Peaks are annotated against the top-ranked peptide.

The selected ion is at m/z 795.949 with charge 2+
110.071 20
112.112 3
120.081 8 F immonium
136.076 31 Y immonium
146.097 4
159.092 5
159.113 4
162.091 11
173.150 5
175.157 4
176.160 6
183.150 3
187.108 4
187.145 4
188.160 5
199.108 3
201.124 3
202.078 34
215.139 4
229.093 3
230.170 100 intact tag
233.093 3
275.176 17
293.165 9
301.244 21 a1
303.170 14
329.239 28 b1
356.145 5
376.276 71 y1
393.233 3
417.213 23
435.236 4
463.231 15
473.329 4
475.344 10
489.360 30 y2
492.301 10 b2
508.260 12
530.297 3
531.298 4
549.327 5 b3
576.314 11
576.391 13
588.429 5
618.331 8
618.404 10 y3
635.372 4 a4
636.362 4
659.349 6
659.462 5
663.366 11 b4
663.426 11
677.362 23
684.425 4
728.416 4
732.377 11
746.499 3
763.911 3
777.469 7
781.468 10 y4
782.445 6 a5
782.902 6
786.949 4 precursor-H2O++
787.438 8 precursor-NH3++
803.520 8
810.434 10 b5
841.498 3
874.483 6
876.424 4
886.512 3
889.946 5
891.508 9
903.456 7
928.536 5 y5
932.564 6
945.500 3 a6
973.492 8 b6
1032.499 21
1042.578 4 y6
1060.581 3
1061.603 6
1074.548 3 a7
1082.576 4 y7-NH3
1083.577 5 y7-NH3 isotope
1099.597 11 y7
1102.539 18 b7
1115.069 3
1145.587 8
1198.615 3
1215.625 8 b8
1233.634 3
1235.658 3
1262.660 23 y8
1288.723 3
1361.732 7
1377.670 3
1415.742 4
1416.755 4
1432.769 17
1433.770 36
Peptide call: [+229.1629]-VYGNFYELK[+229.1629]
Certainty: very strong
Alternative assignments: -
Modified residues: a TMT 6/10/11-plex tag on the N-terminus and a TMT 6/10/11-plex tag on K9 | Elemental formula: C71[13C]8H117N13[15N]2O19 | Explained intensity: 46% | Backbone bonds with an ion: 8 of 8 | Observed mass: 1589.883 Da

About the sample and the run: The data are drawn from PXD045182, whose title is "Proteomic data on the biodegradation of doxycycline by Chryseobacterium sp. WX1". Taxonomy: Chryseobacterium sp. P567. Conditions of this sample: strain: WX1; material: cells; time: 24 h; medium: doxycycline degradation medium. Enzyme used for proteolysis: trypsin. Spectra from Orbitrap Exploris 480, fragmentation method HCD.